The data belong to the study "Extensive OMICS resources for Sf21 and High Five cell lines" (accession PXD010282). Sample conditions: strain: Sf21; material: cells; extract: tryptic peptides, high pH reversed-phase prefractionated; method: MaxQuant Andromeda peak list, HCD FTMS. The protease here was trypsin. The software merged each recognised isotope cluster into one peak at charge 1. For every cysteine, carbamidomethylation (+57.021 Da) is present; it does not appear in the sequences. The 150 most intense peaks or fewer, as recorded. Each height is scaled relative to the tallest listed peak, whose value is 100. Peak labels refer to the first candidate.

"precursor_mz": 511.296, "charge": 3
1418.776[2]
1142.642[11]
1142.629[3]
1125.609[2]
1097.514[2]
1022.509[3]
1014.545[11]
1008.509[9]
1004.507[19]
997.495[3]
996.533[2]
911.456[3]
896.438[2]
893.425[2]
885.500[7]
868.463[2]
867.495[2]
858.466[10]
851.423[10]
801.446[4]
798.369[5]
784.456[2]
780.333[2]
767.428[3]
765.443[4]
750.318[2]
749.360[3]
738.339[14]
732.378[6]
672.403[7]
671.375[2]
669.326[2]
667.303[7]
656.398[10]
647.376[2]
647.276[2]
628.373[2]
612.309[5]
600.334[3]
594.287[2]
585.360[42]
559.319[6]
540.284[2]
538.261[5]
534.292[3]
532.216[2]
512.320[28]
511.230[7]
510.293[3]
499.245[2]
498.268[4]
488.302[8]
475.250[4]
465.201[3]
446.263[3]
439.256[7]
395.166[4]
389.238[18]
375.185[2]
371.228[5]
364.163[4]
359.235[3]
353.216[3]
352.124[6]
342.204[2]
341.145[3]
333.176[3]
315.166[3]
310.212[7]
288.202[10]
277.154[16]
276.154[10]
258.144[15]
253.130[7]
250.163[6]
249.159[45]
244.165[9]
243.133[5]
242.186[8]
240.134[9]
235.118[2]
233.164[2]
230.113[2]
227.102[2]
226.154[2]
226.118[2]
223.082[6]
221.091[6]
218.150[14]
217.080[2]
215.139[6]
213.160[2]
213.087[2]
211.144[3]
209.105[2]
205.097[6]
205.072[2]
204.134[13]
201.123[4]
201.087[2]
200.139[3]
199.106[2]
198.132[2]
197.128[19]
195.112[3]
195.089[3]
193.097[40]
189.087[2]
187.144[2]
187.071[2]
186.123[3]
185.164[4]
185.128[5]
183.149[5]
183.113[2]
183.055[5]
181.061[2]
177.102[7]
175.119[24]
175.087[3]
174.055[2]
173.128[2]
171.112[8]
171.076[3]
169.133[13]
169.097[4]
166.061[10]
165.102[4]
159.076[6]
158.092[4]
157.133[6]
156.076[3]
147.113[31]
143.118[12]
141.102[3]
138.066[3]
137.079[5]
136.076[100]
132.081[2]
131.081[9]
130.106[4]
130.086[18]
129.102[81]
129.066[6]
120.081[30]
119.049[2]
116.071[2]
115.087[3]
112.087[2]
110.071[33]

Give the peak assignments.
147.113 y1, 276.154 y2, 389.238 y3, 488.302 y4, 585.360 y5, 656.398 y6, 784.456 y7, 885.500 y8, 1014.545 y9, 1142.642 y10, 628.373 y11++, 1418.776 y12, 277.154 b2, 647.376 b5, 129.102 y1-H2O, 130.086 y1-NH3, 258.144 y2-H2O, 371.228 y3-H2O, 767.428 y7-NH3, 867.495 y8-H2O, 996.533 y9-H2O, 858.466 b7-H2O, 249.159 a2, 310.212 internal PVI, 342.204 internal VIE, 439.256 internal PVIE, 534.292 internal YLKE, 136.076 imm. Y, 130.106 y1-H2O iso1, 137.079 imm. Y iso1, 250.163 a2 iso1

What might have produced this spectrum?
LYLKETQAPVIEK (confidence 99%)

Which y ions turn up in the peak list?
y1, y2, y3, y4, y5, y6, y7, y8, y9, y10, y11 and y12.